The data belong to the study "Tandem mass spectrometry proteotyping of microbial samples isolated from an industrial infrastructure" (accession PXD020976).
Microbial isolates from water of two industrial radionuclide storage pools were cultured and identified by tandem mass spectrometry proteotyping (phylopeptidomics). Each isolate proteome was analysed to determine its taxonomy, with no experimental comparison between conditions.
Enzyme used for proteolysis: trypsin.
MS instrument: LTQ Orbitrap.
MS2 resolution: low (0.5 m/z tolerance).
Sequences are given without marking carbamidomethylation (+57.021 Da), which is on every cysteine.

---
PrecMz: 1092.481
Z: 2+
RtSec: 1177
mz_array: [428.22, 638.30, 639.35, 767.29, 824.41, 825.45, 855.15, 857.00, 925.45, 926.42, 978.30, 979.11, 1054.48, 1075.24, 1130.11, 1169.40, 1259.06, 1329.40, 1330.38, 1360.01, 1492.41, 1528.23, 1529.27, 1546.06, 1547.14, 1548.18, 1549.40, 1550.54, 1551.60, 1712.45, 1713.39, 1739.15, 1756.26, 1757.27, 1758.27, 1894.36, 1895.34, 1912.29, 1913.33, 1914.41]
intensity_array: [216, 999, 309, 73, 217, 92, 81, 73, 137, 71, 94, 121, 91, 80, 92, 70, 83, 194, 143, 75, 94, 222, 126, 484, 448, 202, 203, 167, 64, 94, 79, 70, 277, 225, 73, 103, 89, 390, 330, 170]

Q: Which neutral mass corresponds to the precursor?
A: A neutral mass of 2182.947 Da follows from (m/z − 1.00728) × 2.

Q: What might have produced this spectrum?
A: IDAGDYGYCDETGEPIGVPR (high)

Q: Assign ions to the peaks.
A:
428.22 y4
638.30 y6
767.29 y7
824.41 y8
925.45 y9
1054.48 y10
1169.40 y11
1329.40 y12
1492.41 y13
1712.45 y15
857.00 y15++
978.30 y18++
855.15 b8
1130.11 b10
1259.06 b11
1360.01 b12
1756.26 b16
1528.23 b14-H2O
639.35 y6 M+1
825.45 y8 M+1
926.42 y9 M+1
1330.38 y12 M+1
1529.27 b14-H2O M+1
1713.39 y15 M+1
1757.27 b16 M+1

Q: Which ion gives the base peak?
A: m/z 638.30 represents y6, namely the last 6 residues (PIGVPR), charge 1+.

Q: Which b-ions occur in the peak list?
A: b8, b10, b11, b12 and b16.

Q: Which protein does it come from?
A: RNA polymerase-binding transcription factor DksA (dksA_1, A0ABN9I480, Ralstonia pickettii), residues 178 to 197 (not unique: other genes encoding it, 1).

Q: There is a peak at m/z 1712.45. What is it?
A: The ion at m/z 1712.45 is y15, corresponding to the last 15 residues (YGYCDETGEPIGVPR), charge 1+.